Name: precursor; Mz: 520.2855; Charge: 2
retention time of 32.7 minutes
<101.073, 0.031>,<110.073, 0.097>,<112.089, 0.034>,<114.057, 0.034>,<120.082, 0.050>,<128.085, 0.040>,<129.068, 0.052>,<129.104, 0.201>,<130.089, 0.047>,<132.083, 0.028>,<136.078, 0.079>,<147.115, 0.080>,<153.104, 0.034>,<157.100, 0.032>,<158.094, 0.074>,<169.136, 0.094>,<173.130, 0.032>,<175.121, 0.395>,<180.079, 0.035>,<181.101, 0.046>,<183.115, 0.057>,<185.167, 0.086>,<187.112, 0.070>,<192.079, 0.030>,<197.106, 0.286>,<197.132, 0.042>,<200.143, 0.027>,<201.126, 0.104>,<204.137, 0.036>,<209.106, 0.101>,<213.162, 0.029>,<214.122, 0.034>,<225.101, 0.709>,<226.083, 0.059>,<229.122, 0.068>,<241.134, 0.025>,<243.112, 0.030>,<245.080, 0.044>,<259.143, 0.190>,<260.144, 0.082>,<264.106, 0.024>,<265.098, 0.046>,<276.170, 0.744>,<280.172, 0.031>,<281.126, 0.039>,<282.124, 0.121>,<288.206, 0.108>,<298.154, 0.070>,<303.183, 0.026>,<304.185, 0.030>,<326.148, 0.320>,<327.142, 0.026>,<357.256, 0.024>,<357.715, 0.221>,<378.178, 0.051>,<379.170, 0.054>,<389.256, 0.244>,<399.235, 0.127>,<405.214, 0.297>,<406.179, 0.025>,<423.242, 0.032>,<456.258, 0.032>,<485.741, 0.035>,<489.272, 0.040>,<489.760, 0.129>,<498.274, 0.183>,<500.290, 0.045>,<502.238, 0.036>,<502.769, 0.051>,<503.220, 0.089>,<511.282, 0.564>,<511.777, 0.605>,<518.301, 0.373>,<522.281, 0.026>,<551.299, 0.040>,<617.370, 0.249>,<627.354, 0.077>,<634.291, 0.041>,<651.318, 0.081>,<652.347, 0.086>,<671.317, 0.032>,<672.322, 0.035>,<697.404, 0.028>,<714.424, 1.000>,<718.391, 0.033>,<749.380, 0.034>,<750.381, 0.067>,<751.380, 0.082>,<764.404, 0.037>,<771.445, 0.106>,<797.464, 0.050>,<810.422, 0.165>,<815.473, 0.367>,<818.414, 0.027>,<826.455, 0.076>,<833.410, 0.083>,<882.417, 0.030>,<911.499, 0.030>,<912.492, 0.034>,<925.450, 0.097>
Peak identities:
175.121  y1
276.170  y2
389.256  y3
518.301  y4
617.370  y5
714.424  y6
357.715  y6++
797.464  y7
399.235  y7++
911.499  y8
456.258  y8++
243.112  b2
326.148  b3
651.318  b6
764.404  b7
158.094  y1-NH3
259.143  y2-NH3
500.290  y4-H2O
225.101  b2-H2O
226.083  b2-NH3
406.179  b4-NH3
634.291  b6-NH3
101.073  a1
298.154  a3
511.282  precursor-H2O++
511.777  precursor-NH3++
153.104  int(T[-18.0106]P-CO)
169.136  int(PV-CO)
181.101  int(T[-18.0106]P)
197.132  int(PV)
201.126  int(VE-CO)
229.122  int(VE)
112.089  immonium R-NH3
Proposed sequence: QNT[-18.0106]PVEITR
Certainty: fairly confident
Alternative assignments: none
Mods: dehydration on T3
Elemental formula: C44H74N14O15
Calculated monoisotopic mass: 1038.5458 Da
Precursor mass error: +10.2 ppm
Intensity explained: 59%
Bond coverage: 8 of 8
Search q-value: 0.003
Precursor neutral mass: 1038.556 Da
Order taken from the database: none

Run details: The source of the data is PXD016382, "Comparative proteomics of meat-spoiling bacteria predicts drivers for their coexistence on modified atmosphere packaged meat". Sample details: material: bacterial cells; medium: meat simulation medium; time: exponential growth phase. Proteins were subjected to digestion with trypsin. The instrument in this experiment was Q Exactive HF-X; ions were fragmented by HCD.